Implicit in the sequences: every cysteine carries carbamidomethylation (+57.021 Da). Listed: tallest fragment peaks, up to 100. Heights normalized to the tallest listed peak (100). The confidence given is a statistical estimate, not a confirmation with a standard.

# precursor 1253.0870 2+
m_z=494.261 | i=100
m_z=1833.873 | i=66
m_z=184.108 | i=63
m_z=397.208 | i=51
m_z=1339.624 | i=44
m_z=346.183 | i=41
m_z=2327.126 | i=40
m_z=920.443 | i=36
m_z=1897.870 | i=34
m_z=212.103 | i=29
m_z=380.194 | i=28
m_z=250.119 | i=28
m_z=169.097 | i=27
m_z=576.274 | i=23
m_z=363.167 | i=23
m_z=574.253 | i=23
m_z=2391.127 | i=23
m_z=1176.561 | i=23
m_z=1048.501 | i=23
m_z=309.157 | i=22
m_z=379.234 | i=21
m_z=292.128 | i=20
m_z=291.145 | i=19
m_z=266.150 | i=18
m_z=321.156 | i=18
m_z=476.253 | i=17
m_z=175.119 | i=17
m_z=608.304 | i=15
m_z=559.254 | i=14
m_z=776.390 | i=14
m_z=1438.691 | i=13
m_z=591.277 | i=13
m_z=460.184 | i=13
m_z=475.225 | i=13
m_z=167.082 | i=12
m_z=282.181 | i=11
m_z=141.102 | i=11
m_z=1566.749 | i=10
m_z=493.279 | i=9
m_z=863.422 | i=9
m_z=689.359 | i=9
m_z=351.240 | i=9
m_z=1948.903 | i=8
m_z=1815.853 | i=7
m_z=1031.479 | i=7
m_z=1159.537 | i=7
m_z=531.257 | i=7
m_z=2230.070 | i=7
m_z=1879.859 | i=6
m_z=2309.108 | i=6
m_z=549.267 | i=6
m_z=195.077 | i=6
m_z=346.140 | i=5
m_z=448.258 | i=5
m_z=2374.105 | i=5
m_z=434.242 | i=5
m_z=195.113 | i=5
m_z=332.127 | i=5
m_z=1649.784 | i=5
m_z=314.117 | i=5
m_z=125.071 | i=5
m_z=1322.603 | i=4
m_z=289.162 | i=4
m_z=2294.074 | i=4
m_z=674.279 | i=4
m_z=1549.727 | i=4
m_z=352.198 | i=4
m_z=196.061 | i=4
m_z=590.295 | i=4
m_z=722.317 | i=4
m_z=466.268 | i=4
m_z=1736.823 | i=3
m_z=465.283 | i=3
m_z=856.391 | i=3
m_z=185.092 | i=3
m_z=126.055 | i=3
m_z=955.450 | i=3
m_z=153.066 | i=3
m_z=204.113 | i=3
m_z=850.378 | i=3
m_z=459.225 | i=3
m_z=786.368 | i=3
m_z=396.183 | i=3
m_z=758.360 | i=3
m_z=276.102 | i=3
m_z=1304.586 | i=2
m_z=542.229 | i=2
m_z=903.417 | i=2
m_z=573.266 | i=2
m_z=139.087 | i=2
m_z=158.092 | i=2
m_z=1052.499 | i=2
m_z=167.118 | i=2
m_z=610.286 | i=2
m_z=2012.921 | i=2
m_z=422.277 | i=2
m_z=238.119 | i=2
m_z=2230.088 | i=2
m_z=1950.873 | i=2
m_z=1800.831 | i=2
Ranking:
1. NPPALDPSM(+15.99)QVYQQGSSLTEGNR (99%)
Elemental formula: C104H165N31O39S
Matched intensity: 85%
Backbone bonds with an ion: 21 of 22
Matched peaks:
| m/z | ion |
|---|---|
| 141.102 | internal PA-CO |
| 158.092 | y1-NH3 |
| 167.082 | internal PS-H2O |
| 167.118 | internal PP-CO |
| 169.097 | internal PA |
| 175.119 | y1 |
| 184.108 | a2 |
| 185.092 | internal PS |
| 195.077 | b2-NH3 |
| 195.113 | internal PP |
| 212.103 | b2 |
| 266.150 | internal PPA |
| 276.102 | internal M(+15.99)Q |
| 282.181 | internal PAL |
| 289.162 | y2 |
| 291.145 | b3-H2O |
| 292.128 | b3-NH3 |
| 309.157 | b3 |
| 314.117 | internal PSM(+15.99)-H2O |
| 332.127 | internal PSM(+15.99) |
| 346.183 | y3 |
| 352.198 | a4 |
| 363.167 | b4-NH3 |
| 379.234 | internal PPAL |
| 380.194 | b4 |
| 397.208 | internal PALD |
| 460.184 | internal PSM(+15.99)Q |
| 465.283 | a5 |
| 475.225 | y4 |
| 476.253 | b5-NH3 |
| 493.279 | b5 |
| 494.261 | internal PPALD |
| 559.254 | internal PSM(+15.99)QV |
| 576.274 | y5 |
| 590.295 | b6-H2O |
| 591.277 | b6-NH3 |
| 608.304 | b6 |
| 689.359 | y6 |
| 722.317 | internal PSM(+15.99)QVY |
| 776.390 | y7 |
| 863.422 | y8 |
| 903.417 | y9-NH3 |
| 920.443 | y9 |
| 1031.479 | y10-NH3 |
| 1048.501 | y10 |
| 1159.537 | y11-NH3 |
| 1176.561 | y11 |
| 1322.603 | y12-NH3 |
| 1339.624 | y12 |
| 1438.691 | y13 |
| 1549.727 | y14-NH3 |
| 1566.749 | y14 |
| 1649.784 | y15-CH4SO |
| 1736.823 | y16-CH4SO |
| 1800.831 | y16 |
| 1833.873 | y17-CH4SO |
| 1879.859 | y17-H2O |
| 1897.870 | y17 |
| 1948.903 | y18-CH4SO |
| 2230.070 | y21-CH4SO |
| 2294.074 | y21 |
| 2327.126 | y22-CH4SO |
| 2374.105 | y22-NH3 |
| 2391.127 | y22 |

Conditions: The study's record names Spodoptera frugiperda and Trichoplusia ni. Peptides were generated by digestion with trypsin. Fragment m/z values are singly charged equivalents where a charge could be assigned, and as recorded otherwise.